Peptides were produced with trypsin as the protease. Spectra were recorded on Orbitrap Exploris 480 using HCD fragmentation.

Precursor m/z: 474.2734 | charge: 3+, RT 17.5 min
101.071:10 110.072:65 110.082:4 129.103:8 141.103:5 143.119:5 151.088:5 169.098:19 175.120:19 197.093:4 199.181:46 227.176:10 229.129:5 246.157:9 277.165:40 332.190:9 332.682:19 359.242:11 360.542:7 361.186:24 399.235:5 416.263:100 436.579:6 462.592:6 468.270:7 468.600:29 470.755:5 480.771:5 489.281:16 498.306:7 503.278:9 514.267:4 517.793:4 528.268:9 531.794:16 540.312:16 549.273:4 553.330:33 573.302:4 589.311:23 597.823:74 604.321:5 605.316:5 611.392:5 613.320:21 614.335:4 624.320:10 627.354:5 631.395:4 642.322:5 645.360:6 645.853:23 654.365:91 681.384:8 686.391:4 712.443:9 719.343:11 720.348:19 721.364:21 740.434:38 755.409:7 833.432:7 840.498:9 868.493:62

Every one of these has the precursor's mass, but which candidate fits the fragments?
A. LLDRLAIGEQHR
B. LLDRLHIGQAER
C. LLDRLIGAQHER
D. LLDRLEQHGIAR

D, namely LLDRLEQHGIAR.

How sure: very high, 99%
Ion assignments: 175.120: y1 +R | 246.157: y2 +A | 359.242: y3 +I | 416.263: y4 +G | 277.165: y5++ +H | 681.384: y6 +Q | 540.312: y9++ +RLE | 360.542: y9+++ | 597.823: y10++ +D | 654.365: y11++ +L | 436.579: y11+++ | 227.176: b2 +LL | 498.306: b4 +DR | 611.392: b5 +L | 740.434: b6 +E | 868.493: b7 +Q | 503.278: b8++ +H | 531.794: b9++ +G | 229.129: y2-NH3 | 399.235: y4-NH3 | 332.682: y6-NH3++ | 589.311: y10-NH3++ | 645.360: y11-H2O++ | 645.853: y11-NH3++ | 199.181: a2 | 712.443: a6 | 840.498: a7 | 468.270: precursor-H2O+++ | 468.600: precursor-NH3+++ | 514.267: int(DRLE) | 101.071: imm Q | 110.072: imm H